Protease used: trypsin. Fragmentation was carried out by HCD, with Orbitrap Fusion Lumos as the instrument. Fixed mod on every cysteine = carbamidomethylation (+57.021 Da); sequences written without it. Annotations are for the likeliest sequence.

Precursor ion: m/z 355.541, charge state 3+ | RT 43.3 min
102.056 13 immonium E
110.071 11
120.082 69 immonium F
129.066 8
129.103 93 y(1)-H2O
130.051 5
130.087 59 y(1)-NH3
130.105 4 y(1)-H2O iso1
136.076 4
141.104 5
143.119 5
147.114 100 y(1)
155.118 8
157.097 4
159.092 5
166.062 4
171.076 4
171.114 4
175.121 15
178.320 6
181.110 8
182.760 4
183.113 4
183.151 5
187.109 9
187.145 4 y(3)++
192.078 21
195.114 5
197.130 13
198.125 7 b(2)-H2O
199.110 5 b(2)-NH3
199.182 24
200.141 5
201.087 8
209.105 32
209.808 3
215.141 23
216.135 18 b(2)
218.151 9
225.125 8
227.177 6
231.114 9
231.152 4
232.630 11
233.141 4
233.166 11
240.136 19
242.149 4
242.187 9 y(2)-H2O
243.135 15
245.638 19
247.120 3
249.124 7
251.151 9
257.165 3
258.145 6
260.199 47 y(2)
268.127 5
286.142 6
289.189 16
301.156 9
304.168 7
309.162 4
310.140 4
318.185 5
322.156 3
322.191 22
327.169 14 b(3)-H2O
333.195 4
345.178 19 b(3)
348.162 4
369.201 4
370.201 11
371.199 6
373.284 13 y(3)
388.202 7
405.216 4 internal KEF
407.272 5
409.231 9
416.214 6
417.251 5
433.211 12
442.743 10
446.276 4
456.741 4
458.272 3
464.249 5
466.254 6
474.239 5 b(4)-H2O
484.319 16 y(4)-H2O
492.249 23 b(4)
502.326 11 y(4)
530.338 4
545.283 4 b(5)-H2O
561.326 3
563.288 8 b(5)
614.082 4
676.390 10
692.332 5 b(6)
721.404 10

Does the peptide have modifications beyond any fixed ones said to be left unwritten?
Yes; deamidation on Q6.

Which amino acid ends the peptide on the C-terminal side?
That is lysine (K).

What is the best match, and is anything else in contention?
SKEFAQ(deam)IIK (99%)

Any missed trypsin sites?
1 found, after K2.

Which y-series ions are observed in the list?
y1, y2, y3 and y4.